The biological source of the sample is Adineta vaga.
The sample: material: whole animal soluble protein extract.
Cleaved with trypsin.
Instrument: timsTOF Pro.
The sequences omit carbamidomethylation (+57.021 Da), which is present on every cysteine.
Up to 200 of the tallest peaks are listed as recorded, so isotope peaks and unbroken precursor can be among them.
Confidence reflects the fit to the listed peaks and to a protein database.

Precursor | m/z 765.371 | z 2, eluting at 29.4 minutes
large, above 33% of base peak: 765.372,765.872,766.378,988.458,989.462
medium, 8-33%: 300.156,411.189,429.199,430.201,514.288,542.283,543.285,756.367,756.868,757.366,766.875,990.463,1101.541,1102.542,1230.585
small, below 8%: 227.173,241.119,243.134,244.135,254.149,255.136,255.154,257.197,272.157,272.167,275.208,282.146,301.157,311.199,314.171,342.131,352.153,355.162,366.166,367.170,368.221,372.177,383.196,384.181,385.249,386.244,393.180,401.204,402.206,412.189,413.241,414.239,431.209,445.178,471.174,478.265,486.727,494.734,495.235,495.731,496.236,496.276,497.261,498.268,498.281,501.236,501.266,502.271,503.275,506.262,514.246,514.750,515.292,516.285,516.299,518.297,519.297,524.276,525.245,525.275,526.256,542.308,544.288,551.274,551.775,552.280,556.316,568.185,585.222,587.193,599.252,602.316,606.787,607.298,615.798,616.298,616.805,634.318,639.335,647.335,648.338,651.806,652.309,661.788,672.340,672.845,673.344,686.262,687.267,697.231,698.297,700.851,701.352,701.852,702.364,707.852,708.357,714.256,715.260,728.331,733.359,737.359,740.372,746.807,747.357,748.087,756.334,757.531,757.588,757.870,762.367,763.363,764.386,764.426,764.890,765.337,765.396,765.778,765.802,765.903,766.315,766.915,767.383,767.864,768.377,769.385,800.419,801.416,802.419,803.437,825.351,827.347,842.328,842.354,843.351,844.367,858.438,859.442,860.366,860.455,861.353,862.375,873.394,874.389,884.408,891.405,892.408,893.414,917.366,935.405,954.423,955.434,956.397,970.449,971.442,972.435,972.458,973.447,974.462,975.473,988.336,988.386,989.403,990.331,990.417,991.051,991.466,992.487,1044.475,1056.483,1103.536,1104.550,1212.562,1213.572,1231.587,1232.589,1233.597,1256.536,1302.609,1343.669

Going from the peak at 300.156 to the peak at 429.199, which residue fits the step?
Measured gap 129.043 versus residue mass 129.043: a match to glutamate (E).

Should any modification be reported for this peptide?
None to report.

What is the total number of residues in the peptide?
13 residues.

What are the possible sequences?
EGLELPEDENEKK (99%)

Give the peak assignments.
243.13 [int LE] | 244.14 [int LE 13C] | 257.20 [y2-H2O] | 275.21 [y2] | 282.15 [b3-H2O] | 300.16 [b3] | 301.16 [b3 13C] | 342.13 [int PED] | 386.24 [y3-H2O] | 401.20 [a4] | 402.21 [a4 13C] | 411.19 [b4-H2O] | 412.19 [b4-H2O 13C] | 413.24 [int GLEL] | 429.20 [b4] | 430.20 [b4 13C] | 471.17 [int PEDE] | 494.73 [y8++] | 495.24 [y8++ 13C] | 501.27 [y4-NH3] | 514.29 [a5] | 515.29 [a5 13C] | 516.30 [a5 13C2] | 518.30 [y4] | 519.30 [y4 13C] | 524.28 [b5-H2O] | 525.28 [b5-H2O 13C] | 542.28 [b5] | 543.29 [b5 13C] | 544.29 [b5 13C2] | 551.27 [y9++] | 551.78 [y9++ 13C] | 552.28 [y9++ 13C2] | 606.79 [y10-H2O++] | 615.80 [y10++] | 616.30 [y10++ 13C] | 616.81 [y10++ 13C2] | 639.34 [b6] | 647.34 [y5] | 648.34 [y5 13C] | 672.34 [y11++] | 672.85 [y11++ 13C] | 673.34 [y11++ 13C2] | 700.85 [y12++] | 701.35 [y12++ 13C] | 701.85 [y12++ 13C2] | 714.26 [int PEDENE] | 715.26 [int PEDENE 13C] | 756.37 [prec-H2O++] | 756.87 [prec-H2O++ 13C] | 757.37 [prec-H2O++ 13C2] | 757.87 [prec-H2O++ 13C3] | 762.37 [y6] | 765.37 [prec++] | 873.39 [y7-H2O] | 874.39 [y7-H2O 13C] | 891.41 [y7] | 892.41 [y7 13C] | 893.41 [y7 13C2] | 970.45 [y8-H2O] | 988.46 [y8] | 989.46 [y8 13C] | 990.46 [y8 13C2] | 991.47 [y8 13C3] | 1101.54 [y9] | 1102.54 [y9 13C] | 1103.54 [y9 13C2] | 1230.59 [y10] | 1231.59 [y10 13C] | 1232.59 [y10 13C2] | 1233.60 [y10 13C3] | 1343.67 [y11]